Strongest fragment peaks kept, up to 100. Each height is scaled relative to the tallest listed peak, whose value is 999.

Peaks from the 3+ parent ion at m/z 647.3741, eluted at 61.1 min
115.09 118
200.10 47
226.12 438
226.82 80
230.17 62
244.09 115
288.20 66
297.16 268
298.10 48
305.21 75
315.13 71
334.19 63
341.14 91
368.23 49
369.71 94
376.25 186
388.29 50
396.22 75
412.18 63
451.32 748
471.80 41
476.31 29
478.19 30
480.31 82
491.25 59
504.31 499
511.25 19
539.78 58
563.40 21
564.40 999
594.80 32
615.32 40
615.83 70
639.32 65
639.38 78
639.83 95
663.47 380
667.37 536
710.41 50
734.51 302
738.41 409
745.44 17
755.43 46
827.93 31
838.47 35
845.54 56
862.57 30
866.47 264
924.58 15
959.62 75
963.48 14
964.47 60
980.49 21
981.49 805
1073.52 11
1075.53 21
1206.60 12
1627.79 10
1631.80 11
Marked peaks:
y1+	451.32
y2+	564.40
y3+	663.47
y4+	734.51
y5+	862.57
y6+	959.62
y6++	480.31
b1+	376.25
b2+	504.31
b3+	667.37
b4+	738.41
b5+	866.47
b6+	981.49
b8+	1206.60
y5-NH3+	845.54
y6-NH3++	471.80
b6-H2O+	963.48
b6-NH3+	964.47
a2+	476.31
a3+	639.38
a4+	710.41
a5+	838.47
int. AQ	200.10
int. PQ	226.12
int. QD	244.09
int. PQA	297.16
int. AQD	315.13
int. QDP	341.14
int. PQAV	396.22
int. AQDP	412.18
int. YAQD	478.19
tag ion	305.21
Sequence: [TMTpro]-AQYAQDPQAVLK[TMTpro], probability 99%
Modifications: a TMTpro tag on the N-terminus and a TMTpro tag on K12 | Molecular formula: C75[13C]14H144N18[15N]4O25 | Precursor mass error: -1.0 ppm | Matched intensity: 85% | Bond coverage: 11 of 11 | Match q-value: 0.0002 | Residues the ladder does not order: none

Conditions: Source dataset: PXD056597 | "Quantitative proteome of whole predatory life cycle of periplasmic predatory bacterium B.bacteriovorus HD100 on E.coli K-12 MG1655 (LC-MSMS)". organism=Bdellovibrio bacteriovorus HD100. Recorded for this sample: strain: HD100 and K-12 MG1655; material: cell pellet; genotype: wild type; medium: Ca/HEPES buffer. Proteolysis: trypsin. Acquisition instrument: Orbitrap Fusion Lumos.